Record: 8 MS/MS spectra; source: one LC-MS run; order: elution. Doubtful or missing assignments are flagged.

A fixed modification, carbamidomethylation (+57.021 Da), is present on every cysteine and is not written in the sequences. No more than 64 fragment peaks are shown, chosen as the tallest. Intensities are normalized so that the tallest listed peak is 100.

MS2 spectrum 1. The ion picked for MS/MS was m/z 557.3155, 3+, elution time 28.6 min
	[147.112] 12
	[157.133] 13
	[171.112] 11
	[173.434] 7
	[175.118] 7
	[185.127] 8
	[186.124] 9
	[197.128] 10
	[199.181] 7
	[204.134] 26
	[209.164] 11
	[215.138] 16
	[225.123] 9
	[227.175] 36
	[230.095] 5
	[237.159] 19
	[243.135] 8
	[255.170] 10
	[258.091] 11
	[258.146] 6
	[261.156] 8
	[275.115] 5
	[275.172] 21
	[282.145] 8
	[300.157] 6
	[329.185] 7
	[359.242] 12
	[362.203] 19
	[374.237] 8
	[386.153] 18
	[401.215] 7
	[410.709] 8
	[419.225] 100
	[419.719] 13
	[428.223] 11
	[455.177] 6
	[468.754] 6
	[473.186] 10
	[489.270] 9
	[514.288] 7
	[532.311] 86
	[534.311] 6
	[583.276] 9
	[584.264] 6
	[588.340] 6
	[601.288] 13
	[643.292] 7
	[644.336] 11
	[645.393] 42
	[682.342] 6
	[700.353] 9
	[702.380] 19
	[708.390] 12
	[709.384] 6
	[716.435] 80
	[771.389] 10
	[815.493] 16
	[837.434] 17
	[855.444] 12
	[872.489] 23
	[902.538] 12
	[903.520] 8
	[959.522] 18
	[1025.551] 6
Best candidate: [+42.0106]-LVKPCQSVAILGSAGK
Confidence in the match: fairly high
Elemental formula: C73H128N20O22S | Cleavages seen: 12 of 15 | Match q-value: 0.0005 | Protein match: L-erythro-3,5-diaminohexanoate dehydrogenase (kdd, Q8RHX3) | Species: Fusobacterium nucleatum
Annotated peaks: y1 = 147.112, int AI-28 = 157.133, int VA = 171.112, int AI = 185.127, y2-18 = 186.124, y2 = 204.134, a2 = 227.175, int PC-28 = 230.095, b2-18 = 237.159, b2 = 255.170, int PC = 258.091, y3-17 = 258.146, y3 = 275.172, y4 = 362.203, y5-18 = 401.215, y5 = 419.225, b7^2+ = 428.223, b8-18^2+ = 468.754, y6-18 = 514.288, y6 = 532.311, int PCQSVA = 643.292, y13^2+ = 644.336, y7 = 645.393, y14^2+ = 708.390, y8 = 716.435, y9 = 815.493, b7-18 = 837.434, b7 = 855.444, y10 = 902.538, b9 = 1025.551

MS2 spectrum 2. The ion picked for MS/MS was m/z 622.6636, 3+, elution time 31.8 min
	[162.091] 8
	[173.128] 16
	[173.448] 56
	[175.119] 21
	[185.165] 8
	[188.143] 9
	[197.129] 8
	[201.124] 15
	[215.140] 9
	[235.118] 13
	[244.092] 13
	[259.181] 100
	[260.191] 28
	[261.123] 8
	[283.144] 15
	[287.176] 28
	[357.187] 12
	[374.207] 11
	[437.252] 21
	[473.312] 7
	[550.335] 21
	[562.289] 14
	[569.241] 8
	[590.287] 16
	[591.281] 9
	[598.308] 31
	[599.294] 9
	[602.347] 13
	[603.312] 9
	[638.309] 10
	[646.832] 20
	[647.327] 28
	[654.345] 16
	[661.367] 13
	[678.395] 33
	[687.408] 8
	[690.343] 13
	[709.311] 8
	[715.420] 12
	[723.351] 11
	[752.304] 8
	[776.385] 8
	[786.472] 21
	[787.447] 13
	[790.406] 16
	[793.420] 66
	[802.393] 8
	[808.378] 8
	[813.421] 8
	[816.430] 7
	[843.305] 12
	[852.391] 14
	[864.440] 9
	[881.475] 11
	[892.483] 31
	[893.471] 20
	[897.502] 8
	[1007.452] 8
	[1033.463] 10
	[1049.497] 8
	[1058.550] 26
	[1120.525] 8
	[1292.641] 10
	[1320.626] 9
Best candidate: [+26.0157]-LFSISPHNQENLEAIK
Confidence in the match: medium
Annotated peaks: a2 = 259.181, b2 = 287.176, b3 = 374.207, b10^2+ = 590.287, y10^2+ = 598.308, b11-18^2+ = 638.309, y11^2+ = 646.832, b11^2+ = 647.327, y6 = 687.408, y12^2+ = 690.343, y14^2+ = 790.406, y7 = 816.430, y9 = 1058.550, y11 = 1292.641

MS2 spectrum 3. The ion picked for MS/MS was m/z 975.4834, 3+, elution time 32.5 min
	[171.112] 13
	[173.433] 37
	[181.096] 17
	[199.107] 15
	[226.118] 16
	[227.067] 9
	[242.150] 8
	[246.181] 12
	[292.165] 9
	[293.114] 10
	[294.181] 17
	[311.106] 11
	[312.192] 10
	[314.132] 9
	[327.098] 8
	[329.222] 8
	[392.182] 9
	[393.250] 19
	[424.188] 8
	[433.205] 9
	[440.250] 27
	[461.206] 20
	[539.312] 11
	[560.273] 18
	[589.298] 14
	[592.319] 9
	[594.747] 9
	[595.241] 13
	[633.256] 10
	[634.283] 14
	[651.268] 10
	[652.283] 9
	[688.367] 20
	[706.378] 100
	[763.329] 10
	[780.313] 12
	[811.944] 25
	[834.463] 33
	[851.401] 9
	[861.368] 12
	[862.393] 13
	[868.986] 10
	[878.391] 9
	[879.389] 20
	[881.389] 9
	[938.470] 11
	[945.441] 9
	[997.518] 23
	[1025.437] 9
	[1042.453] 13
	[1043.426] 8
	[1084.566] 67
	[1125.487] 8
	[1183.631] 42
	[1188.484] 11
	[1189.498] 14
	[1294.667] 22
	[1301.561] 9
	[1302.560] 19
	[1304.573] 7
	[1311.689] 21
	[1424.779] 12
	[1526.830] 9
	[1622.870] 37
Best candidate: [+43.0058]-DSNKYEVYM[+15.9949]LPTLQVSYKPTDFVK
Confidence in the match: medium
Annotated peaks: int PT-28 = 171.112, int PT-18 = 181.096, int PT = 199.107, int LQ = 242.150, y2 = 246.181, int KY = 292.165, int YE = 293.114, int LPT-18 = 294.181, int YM[+15.9949] = 311.106, int LPT = 312.192, int PTD = 314.132, int YEV = 392.182, y3 = 393.250, int YM[+15.9949]L = 424.188, int PTLQ = 440.250, int PTDFV = 560.273, y10^2+ = 592.319, b9^2+ = 595.241, b5-18 = 633.256, b5 = 651.268, y6-18 = 688.367, y6 = 706.378, b6 = 780.313, y14^2+ = 811.944, y7 = 834.463, b7-18 = 861.368, b14-18^2+ = 862.393, b7 = 879.389, y8 = 997.518, b8-17 = 1025.437, b8 = 1042.453, y9 = 1084.566, b9-64 = 1125.487, y10 = 1183.631, b9 = 1189.498, y11-17 = 1294.667, b10 = 1302.560, y11 = 1311.689, y12 = 1424.779, y14 = 1622.870

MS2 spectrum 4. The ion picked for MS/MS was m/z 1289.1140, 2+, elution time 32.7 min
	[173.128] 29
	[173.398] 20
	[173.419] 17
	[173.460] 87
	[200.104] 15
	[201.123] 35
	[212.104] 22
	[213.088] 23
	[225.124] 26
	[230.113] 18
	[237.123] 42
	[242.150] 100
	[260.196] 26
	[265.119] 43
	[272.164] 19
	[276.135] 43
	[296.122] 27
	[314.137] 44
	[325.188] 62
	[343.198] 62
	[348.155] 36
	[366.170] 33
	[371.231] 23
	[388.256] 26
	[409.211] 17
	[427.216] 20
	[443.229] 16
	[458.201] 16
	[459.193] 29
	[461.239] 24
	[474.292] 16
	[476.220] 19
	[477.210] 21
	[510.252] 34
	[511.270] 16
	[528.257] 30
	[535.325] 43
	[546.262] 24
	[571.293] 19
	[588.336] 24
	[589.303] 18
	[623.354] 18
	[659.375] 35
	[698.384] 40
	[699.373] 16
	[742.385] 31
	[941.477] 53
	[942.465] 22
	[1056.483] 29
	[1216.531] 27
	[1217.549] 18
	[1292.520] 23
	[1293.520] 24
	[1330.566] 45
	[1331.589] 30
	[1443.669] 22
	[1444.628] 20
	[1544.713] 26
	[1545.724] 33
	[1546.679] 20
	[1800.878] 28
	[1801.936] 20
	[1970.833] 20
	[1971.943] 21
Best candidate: IQTYTPDTLTLNCN[+0.9840]NEYFQIK
Confidence in the match: fairly high
Next best: IQTYTPDTLTLNCNN[+0.9840]EYFQIK (very low)
Localization is not certain.
Elemental formula: C114H173N27O39S | Cleavages seen: 12 of 20 | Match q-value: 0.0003 | Protein match: Pseudaminic acid synthase (pseI, D5RFF8) | Species: Fusobacterium nucleatum
Annotated peaks, taking the likeliest candidate: b2-17 = 225.124, b2 = 242.150, y2 = 260.196, int TPD-18 = 296.122, int TPD = 314.137, b3-18 = 325.188, b3 = 343.198, y3-17 = 371.231, y3 = 388.256, int PDTL = 427.216, y4 = 535.325, b5-18 = 589.303, y5 = 698.384, y7 = 941.477, y8 = 1056.483, y9 = 1216.531, y10 = 1330.566, y11 = 1443.669, y12 = 1544.713, y12 13C = 1545.724

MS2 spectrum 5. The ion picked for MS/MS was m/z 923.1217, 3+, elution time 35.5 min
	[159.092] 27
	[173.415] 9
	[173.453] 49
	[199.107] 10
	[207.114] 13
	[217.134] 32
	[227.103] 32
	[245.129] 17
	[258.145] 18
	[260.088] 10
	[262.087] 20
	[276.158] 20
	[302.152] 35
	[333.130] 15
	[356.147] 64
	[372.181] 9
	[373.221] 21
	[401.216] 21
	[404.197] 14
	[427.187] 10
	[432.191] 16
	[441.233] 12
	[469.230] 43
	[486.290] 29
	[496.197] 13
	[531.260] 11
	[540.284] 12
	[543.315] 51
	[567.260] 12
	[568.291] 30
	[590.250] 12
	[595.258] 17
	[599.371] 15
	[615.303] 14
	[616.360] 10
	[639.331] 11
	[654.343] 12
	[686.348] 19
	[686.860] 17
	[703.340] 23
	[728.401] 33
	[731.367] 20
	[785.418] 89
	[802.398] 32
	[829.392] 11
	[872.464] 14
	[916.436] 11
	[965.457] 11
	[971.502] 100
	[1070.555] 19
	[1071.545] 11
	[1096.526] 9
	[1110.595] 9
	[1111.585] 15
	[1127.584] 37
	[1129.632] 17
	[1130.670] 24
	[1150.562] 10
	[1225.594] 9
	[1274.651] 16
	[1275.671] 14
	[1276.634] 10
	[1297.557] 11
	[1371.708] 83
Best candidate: YAPEEIVYAGGM[+15.9949]VPFGVWGGQGPIEK
Confidence in the match: high
Elemental formula: C129H187N29O37S | Cleavages seen: 16 of 25 | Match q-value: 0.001 | Protein match: 2-hydroxyglutaryl-CoA dehydratase D-component (hgdB, D5RC19) | Species: Fusobacterium nucleatum
Annotated peaks: W immonium = 159.092, int PE-28 = 199.107, a2 = 207.114, int PF-28 = 217.134, int PE = 227.103, int PF = 245.129, y2-18 = 258.145, int GGM[+15.9949] = 262.087, y2 = 276.158, int PFG = 302.152, int PEE = 356.147, int VPFG = 401.216, int APEE = 427.187, int PEEI = 469.230, y4 = 486.290, y5 = 543.315, b5 = 590.250, y6-17 = 654.343, y13^2+ = 686.348, b6 = 703.340, y7 = 728.401, int PEEIVY = 731.367, y8 = 785.418, b7 = 802.398, y16-17^2+ = 829.392, b8 = 965.457, y9 = 971.502, y10 = 1070.555, y11 = 1127.584, b11 = 1150.562, y12 = 1274.651, b12 = 1297.557, y13 = 1371.708

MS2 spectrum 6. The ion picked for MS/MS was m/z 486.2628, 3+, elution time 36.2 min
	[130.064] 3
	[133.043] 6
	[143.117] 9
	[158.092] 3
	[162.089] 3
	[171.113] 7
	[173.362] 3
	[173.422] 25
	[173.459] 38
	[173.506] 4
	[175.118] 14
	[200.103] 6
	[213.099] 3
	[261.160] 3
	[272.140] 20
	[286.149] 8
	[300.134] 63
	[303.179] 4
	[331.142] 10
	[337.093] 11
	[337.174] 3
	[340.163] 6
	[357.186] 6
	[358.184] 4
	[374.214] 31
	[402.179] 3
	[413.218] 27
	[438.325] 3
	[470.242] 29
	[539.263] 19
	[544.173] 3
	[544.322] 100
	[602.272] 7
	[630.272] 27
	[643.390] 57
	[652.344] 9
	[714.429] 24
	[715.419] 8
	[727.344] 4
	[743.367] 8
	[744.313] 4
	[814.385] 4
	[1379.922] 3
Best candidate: [+26.0157]-SWIGCIAVGIAQR
Confidence in the match: fairly high
Cleavages seen: 10 of 12 | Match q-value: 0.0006 | Protein match: Acyl-CoA dehydrogenase, C-terminal domain protein (acdA, D5REL3) | Species: Fusobacterium nucleatum
Annotated peaks: C(cam) immonium = 133.043, int IG-28 = 143.117, y1-17 = 158.092, int IG = 171.113, y1 = 175.118, int AQ = 200.103, a2 = 272.140, y2-17 = 286.149, b2 = 300.134, y2 = 303.179, int IGC = 331.142, y3-17 = 357.186, y3 = 374.214, int GCIA = 402.179, b3 = 413.218, b4 = 470.242, y5 = 544.322, a5 = 602.272, b5 = 630.272, y6 = 643.390, y7 = 714.429, b6 = 743.367, b7 = 814.385

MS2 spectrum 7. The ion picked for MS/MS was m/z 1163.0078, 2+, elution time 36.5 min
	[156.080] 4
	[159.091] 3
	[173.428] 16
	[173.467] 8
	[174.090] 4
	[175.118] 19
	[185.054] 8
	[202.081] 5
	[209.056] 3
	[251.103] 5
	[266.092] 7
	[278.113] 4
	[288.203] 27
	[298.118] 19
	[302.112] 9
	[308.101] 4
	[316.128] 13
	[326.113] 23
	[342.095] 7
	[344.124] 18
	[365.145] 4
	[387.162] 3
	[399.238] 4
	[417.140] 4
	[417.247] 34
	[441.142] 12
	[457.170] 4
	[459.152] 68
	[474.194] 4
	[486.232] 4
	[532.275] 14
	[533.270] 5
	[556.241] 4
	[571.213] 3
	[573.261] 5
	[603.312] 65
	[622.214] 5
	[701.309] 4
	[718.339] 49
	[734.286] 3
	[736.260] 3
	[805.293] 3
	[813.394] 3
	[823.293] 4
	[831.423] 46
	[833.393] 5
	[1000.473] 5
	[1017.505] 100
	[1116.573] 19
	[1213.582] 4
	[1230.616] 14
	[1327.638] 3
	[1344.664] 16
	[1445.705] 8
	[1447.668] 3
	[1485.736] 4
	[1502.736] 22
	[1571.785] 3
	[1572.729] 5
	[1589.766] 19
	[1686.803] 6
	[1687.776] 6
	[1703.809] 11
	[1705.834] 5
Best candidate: [+42.0106]-DWDYNSGTNNVWLDADELR
Confidence in the match: fairly high
Elemental formula: C101H141N27O37 | Cleavages seen: 17 of 18 | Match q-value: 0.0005 | Protein match: UDP-N-acetylglucosamine 4,6-dehydratase (pseB, D5RFG3) | Species: Fusobacterium nucleatum
Annotated peaks: W immonium = 159.091, int NS-28 = 174.090, y1 = 175.118, int NS = 202.081, int YN = 278.113, y2 = 288.203, int WD = 302.112, a2 = 316.128, b2-18 = 326.113, b2 = 344.124, int YNS = 365.145, int GTNN = 387.162, y3-18 = 399.238, y3 = 417.247, b3-18 = 441.142, b3 = 459.152, y4 = 532.275, y5 = 603.312, b4 = 622.214, y6-17 = 701.309, y6 = 718.339, b5 = 736.260, b6 = 823.293, y7 = 831.423, y8-17 = 1000.473, y8 = 1017.505, y9 = 1116.573, y10-17 = 1213.582, y10 = 1230.616, y11-17 = 1327.638, y11 = 1344.664, y12 = 1445.705, y13 = 1502.736, y14-17 = 1572.729, y14 = 1589.766, y15 = 1703.809

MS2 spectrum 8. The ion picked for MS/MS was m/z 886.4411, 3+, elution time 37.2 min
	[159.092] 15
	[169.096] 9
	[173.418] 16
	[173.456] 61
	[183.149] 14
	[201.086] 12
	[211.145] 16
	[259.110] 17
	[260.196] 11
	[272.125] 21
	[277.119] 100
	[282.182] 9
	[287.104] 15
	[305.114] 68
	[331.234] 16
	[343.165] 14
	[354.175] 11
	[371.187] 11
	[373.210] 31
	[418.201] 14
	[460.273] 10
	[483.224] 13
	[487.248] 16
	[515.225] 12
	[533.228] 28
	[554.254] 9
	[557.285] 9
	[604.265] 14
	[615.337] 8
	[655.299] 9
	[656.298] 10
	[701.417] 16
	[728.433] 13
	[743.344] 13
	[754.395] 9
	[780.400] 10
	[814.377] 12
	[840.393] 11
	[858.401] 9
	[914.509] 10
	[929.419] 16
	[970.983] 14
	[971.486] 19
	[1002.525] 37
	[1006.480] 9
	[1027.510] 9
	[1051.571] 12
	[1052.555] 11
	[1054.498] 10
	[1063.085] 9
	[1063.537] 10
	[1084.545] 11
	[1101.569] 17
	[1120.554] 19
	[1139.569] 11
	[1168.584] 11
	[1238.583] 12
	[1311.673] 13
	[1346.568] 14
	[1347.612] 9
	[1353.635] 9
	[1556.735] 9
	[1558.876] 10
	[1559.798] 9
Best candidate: [+42.0106]-DFLDALDENRDPLVDGEAGLEAIK
Confidence in the match: fairly high
Elemental formula: C115H181N29O43 | Cleavages seen: 12 of 23 | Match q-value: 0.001 | Protein match: Oxidoreductase, NAD-binding domain protein (wlbA, D5RFG6) | Species: Fusobacterium nucleatum
Annotated peaks: int PL-28 = 183.149, int EA = 201.086, int PL = 211.145, y2 = 260.196, int VDG = 272.125, a2 = 277.119, b2-18 = 287.104, b2 = 305.114, y3 = 331.234, b3 = 418.201, y4 = 460.273, b4 = 533.228, b5 = 604.265, y7 = 701.417, b7-18 = 814.377, y18^2+ = 970.983, y18^2+ 13C = 971.486, y10 = 1002.525, y19^2+ = 1027.510, y11-17 = 1084.545, y11 = 1101.569, y21^2+ = 1120.554, y22-17^2+ = 1168.584, b11 = 1346.568, b13 = 1556.735

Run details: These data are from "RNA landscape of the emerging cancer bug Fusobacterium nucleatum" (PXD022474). Source organism: Fusobacterium nucleatum subsp. nucleatum ATCC 23726. The digestion used trypsin. Fragmentation by HCD; spectra measured on Orbitrap Fusion.